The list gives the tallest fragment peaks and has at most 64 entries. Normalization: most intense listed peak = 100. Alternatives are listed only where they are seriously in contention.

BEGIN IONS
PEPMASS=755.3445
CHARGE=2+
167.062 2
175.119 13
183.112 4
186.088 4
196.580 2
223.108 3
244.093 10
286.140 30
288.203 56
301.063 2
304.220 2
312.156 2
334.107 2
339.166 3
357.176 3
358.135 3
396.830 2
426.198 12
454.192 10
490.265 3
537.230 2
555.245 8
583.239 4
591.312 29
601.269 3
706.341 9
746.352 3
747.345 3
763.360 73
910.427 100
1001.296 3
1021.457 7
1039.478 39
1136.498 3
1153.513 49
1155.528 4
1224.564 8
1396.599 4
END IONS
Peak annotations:
  175.119 y1
  288.203 y2
  490.265 y4
  591.312 y5
  706.341 y6
  763.360 y7
  910.427 y8
  1039.478 y9
  1153.513 y10
  1224.564 y11
  1396.599 y13
  286.140 b3
  357.176 b4
  1021.457 y9-H2O
  1136.498 y10-NH3
  339.166 b4-H2O
  454.192 b5-NH3
  583.239 b6-NH3
  186.088 int AN
  244.093 int NE
  358.135 int GDAN
Plausible peptides:
* LGDANEFGDTSDIR (high, 99%)
Modified residues: none
Calculated mass: 1508.6743 Da
Precursor mass error: +0.1 ppm
Matched intensity: 88%
Bonds covered: 11 of 13
Neutral mass: 1508.674 Da
Order taken from the database: G2-D3, S11-D12

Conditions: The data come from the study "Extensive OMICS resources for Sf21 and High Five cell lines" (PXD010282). Species listed for the study: Spodoptera frugiperda and Trichoplusia ni. Sample conditions: strain: High Five; material: cells; extract: tryptic peptides, high pH reversed-phase prefractionated; method: MaxQuant Andromeda peak list, HCD FTMS. The peptides come from proteins digested with trypsin. Charge deconvolution was applied to those fragments whose charge was readable.